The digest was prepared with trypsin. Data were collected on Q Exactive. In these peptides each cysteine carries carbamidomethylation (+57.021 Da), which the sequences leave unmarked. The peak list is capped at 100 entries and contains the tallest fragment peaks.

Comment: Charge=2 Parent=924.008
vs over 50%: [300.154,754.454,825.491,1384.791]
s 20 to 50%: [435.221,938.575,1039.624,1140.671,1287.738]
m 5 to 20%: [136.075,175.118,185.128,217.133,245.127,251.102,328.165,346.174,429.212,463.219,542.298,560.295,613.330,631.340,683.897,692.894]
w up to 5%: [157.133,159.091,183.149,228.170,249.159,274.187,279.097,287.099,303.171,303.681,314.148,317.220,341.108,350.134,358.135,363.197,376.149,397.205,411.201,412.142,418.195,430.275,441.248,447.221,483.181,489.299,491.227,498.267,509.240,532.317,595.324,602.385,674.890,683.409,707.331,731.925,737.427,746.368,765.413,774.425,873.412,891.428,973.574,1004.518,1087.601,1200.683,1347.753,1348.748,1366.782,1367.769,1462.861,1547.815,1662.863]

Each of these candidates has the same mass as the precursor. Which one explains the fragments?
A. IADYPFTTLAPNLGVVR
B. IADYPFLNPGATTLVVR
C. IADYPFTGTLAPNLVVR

Chosen: A (IADYPFTTLAPNLGVVR). b and y ions that find a matching peak: 17 for A, 12 for B and 13 for C.

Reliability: 0.99
Fragment annotation: {"136.075": "imm(Y)", "157.133": "a2", "175.118": "y1", "185.128": "b2", "217.133": "internal PF-28", "245.127": "internal PF", "251.102": "internal DY-28", "274.187": "y2", "279.097": "internal DY", "300.154": "b3", "328.165": "internal PFT-18", "346.174": "internal PFT", "350.134": "internal ADY", "376.149": "internal DYP", "430.275": "y4", "435.221": "a4", "447.221": "internal PFTT", "463.219": "b4", "509.240": "internal YPFT", "631.340": "internal PFTTLA", "683.897": "y13-18(2+)", "692.894": "y13(2+)", "707.331": "b6", "737.427": "y7-17", "754.454": "y7", "774.425": "y14(2+)", "825.491": "y8", "891.428": "b8-18", "938.575": "y9", "1039.624": "y10", "1140.671": "y11", "1287.738": "y12", "1366.782": "y13-18", "1367.769": "y13-17", "1384.791": "y13", "1662.863": "y15"}